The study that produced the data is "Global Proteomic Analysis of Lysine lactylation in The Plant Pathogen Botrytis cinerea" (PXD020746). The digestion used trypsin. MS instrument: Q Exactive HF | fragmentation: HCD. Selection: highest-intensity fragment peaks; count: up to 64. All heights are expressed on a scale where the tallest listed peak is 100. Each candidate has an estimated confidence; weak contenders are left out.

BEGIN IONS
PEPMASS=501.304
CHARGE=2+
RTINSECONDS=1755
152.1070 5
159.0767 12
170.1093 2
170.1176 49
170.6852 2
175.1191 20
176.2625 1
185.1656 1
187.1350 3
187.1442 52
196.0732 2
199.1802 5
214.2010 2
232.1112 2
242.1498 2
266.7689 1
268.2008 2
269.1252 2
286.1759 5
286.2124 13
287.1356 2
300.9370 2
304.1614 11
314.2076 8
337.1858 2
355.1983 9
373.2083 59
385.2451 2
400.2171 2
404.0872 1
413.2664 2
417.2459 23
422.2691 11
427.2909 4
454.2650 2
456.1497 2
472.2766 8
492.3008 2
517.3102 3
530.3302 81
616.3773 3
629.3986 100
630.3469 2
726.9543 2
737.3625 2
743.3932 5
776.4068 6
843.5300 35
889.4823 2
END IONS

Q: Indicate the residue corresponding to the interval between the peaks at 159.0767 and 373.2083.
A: Subtraction gives 214.1316, which matches the residue mass of lysine (K) with hydroxyisobutyrylation (214.1317).

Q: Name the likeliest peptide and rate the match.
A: SAK[hydroxyisobutyryl]VIIER
Probability correct: 0.90
Not ruled out: n/a

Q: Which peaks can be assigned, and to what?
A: b2 = 159.0767, y1 = 175.1191, internal-AK[hydroxyisobutyryl] = 286.1759, internal-K[hydroxyisobutyryl]V-CO = 286.2124, y2-NH3 = 287.1356, y2 = 304.1614, internal-K[hydroxyisobutyryl]V = 314.2076, b3-H2O = 355.1983, b3 = 373.2083, internal-AK[hydroxyisobutyryl]V = 385.2451, y3-NH3 = 400.2171, y6-H2O²⁺ = 413.2664, y3 = 417.2459, y6²⁺ = 422.2691, internal-K[hydroxyisobutyryl]VI = 427.2909, b4-H2O = 454.2650, b4 = 472.2766, parent-H2O²⁺ = 492.3008, y4 = 530.3302, y5 = 629.3986, y6 = 843.5300

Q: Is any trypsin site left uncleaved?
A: Zero.

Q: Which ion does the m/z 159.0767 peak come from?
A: That's b2 at m/z 159.0767, in other words the first 2 residues (SA), charge 1+.

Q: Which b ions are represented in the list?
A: b2, b3 and b4.